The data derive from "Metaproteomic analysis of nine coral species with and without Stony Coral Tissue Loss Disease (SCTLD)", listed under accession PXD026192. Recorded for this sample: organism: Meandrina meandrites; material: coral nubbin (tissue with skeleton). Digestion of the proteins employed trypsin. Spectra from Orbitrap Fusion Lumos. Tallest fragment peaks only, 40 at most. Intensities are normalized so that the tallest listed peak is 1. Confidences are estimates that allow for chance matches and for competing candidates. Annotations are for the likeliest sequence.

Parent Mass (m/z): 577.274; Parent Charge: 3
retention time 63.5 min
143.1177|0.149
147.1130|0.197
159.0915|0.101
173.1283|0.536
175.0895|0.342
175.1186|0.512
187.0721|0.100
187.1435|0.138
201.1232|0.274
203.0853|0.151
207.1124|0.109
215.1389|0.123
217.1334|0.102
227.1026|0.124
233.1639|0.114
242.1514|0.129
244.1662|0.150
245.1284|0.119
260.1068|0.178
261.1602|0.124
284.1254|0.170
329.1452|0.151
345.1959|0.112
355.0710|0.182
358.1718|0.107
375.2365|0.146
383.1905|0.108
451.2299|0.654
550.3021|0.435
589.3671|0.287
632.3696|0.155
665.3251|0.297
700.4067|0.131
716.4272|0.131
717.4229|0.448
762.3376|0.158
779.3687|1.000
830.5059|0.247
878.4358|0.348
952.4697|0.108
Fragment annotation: 779.3687 [y6]; 451.2299 [y3]; 175.1186 [y1]; 550.3021 [y4]; 878.4358 [y7]; 175.0895 [a2]; 665.3251 [y5]; 260.1068 [b3]; 762.3376 [y6-NH3]; 329.1452 [VND internal]; 203.0853 [b2]
Best hit: AMGIMNSFVNDVFER - 0.99
PTMs: none
Molecular formula: C75H116N20O23S2
Share of listed intensity explained: 46%
Bonds covered: 8 of 14
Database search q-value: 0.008
Measured neutral mass: 1728.800 Da